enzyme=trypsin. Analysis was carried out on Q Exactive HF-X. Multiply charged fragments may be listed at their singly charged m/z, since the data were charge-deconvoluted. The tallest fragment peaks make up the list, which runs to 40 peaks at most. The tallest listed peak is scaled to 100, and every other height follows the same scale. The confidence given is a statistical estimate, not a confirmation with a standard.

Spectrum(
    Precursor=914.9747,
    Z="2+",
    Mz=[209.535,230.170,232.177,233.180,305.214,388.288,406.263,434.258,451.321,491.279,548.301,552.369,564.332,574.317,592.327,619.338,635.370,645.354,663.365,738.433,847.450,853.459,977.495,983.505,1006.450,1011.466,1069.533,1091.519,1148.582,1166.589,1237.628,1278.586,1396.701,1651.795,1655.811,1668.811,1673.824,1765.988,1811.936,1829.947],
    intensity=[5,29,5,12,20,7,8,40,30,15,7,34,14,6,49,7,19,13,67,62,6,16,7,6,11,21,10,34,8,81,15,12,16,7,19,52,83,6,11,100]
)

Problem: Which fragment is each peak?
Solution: 451.321 = y1 +K[TMTpro] | 552.369 = y2 +T | 738.433 = y4 +GE | 853.459 = y5 +N[Deamidated] | 1069.533 = y7 +SE | 1166.589 = y8 +P | 1237.628 = y9 +A | 434.258 = b1 +[TMTpro]-E | 491.279 = b2 +G | 592.327 = b3 +T | 663.365 = b4 +A | 847.450 = b6 +PS | 1091.519 = b8 +EN[Deamidated] | 1148.582 = y8-H2O | 574.317 = b3-H2O | 645.354 = b4-H2O | 406.263 = a1 | 564.332 = a3 | 635.370 = a4 | 305.214 = cleaved tag

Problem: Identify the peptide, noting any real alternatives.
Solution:
- [TMTpro]-EGTAPSEN[Deamidated]GETK[TMTpro] 99%